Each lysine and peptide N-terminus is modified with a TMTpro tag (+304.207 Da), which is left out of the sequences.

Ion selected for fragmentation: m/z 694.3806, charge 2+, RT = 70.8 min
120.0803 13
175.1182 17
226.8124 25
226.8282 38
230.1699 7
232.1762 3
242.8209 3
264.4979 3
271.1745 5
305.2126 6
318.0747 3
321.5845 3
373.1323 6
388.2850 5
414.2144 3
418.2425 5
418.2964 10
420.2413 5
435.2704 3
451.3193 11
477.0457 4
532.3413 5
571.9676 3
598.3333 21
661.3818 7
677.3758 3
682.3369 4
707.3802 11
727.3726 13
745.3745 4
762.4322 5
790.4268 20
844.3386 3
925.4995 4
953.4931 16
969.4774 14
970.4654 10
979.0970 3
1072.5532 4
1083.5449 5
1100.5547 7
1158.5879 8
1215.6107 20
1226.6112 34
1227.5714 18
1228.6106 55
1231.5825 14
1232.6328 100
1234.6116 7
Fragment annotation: 175.1182 = y1 +R; 435.2704 = y3 +FL; 598.3333 = y4 +Y; 727.3726 = y5 +E; 970.4654 = y7 +NE; 418.2964 = b1 +L; 532.3413 = b2 +N; 661.3818 = b3 +E; 790.4268 = b4 +E; 953.4931 = b5 +Y; 1100.5547 = b6 +F; 271.1745 = y2-NH3; 418.2425 = y3-NH3; 1083.5449 = b6-NH3; 762.4322 = a4; 373.1323 = int. NEE; 120.0803 = Imm-F; 305.2126 = whole tag
Interpretation: LNEEYFLR (0.99)
Modified residues: only the fixed ones
Molecular formula: C58[13C]7H99N13[15N]2O18
Precursor error: -0.1 ppm
Explained intensity: 29%
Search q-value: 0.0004

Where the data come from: Proteins were proteolysed with trypsin. Spectra from Orbitrap Fusion Lumos.